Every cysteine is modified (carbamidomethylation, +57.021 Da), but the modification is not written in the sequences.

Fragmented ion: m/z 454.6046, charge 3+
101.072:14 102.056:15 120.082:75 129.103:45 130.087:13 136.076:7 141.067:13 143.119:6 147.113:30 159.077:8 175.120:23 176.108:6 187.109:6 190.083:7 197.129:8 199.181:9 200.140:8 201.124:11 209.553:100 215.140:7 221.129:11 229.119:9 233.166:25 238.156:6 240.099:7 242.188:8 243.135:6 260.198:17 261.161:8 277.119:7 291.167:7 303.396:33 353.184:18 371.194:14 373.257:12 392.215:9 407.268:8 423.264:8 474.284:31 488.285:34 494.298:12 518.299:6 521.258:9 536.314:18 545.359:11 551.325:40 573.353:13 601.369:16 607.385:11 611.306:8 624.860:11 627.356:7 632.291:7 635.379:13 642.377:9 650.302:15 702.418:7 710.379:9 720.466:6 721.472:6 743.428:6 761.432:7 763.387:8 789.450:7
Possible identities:
  RLFGVSTLDVVR	0.99
Mods: none
Matched intensity: 26%
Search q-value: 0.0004
Source protein: Malate dehydrogenase, mitochondrial (Mdh2, Q9VEB1)
Species: Drosophila melanogaster
Order not shown by the fragments: R1-G4
Peak annotations:
ion	m/z
immonium F	120.082
y1	175.120
y3	373.257
b4	474.284
y4	488.285
a5	545.359
b5	573.353
y5	601.369
b6-H2O	642.377
y6	702.418
b7-H2O	743.428
b7	761.432
y7	789.450

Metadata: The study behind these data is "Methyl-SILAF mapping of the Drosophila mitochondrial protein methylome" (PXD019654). Sample organism: Drosophila melanogaster. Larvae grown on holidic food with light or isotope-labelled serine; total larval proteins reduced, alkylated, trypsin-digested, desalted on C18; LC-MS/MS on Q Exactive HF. Cleavage enzyme: trypsin. Dissociation method: HCD.